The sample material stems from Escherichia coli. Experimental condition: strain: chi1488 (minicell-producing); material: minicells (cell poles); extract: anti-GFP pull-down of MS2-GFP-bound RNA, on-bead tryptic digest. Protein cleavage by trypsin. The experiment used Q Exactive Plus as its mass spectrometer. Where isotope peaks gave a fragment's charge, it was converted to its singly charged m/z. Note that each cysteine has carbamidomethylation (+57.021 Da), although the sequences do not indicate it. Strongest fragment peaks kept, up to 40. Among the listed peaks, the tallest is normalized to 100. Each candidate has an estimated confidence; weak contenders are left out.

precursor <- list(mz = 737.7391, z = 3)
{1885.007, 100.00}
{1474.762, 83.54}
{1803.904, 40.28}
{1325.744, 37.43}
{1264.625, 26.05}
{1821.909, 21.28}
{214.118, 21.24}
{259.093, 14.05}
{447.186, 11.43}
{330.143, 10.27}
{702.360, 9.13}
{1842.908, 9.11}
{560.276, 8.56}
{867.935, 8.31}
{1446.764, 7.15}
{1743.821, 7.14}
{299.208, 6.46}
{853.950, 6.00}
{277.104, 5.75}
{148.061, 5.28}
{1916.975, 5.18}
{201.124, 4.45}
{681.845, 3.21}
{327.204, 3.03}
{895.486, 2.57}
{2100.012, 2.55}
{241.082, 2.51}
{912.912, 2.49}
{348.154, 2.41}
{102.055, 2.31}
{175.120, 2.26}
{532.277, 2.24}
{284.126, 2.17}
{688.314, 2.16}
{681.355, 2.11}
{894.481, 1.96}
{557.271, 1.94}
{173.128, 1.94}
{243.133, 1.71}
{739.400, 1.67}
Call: GGVIPGEYIPAVDKGIQEQLK
Estimated probability: 60%
Runners-up: something else (prob. 40%)
Peak identities:
102.055 E immonium
214.118 b3
284.126 int. PGE
299.208 a4
327.204 b4
447.186 int. PGEY
560.276 int. PGEYI
894.481 y16++
1325.744 y12
1885.007 y17